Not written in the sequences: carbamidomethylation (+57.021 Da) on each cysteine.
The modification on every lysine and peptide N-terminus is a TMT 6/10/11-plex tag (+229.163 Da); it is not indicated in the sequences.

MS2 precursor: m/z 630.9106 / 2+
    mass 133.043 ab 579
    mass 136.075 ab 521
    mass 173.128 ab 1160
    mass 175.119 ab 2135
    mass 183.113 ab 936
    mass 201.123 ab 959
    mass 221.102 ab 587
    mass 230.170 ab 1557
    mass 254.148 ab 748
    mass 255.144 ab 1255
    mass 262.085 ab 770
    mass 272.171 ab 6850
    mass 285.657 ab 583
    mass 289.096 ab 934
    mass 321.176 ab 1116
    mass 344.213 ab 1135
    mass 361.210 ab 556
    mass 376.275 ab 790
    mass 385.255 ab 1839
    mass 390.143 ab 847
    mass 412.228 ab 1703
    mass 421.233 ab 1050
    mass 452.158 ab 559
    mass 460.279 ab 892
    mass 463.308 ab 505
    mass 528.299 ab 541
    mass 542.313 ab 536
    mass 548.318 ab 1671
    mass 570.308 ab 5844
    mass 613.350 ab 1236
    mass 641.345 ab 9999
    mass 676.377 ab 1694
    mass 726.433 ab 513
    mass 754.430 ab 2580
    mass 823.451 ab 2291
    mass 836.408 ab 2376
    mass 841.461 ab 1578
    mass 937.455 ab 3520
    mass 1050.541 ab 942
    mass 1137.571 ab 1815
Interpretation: MVIQALK
Estimated probability: 0.90
Mods: only the fixed ones | Error: +2.0 ppm | Matched intensity: 6% | Bond coverage: 3 of 6 | Organism: Oceanidesulfovibrio marinus | Measured neutral mass: 1259.807 Da | Order taken from the database: I3-L6
Fragment matches: 230.170 = intact tag, 361.210 = b1+, 376.275 = y1+, 460.279 = b2+

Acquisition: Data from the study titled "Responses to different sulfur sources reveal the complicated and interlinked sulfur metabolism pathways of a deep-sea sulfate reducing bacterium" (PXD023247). Species of origin: Oceanidesulfovibrio marinus. Conditions of this sample: run type: fraction series; strain: CS1; material: cells. Digestion enzyme: trypsin. Spectra from Q Exactive Plus, fragmentation method HCD.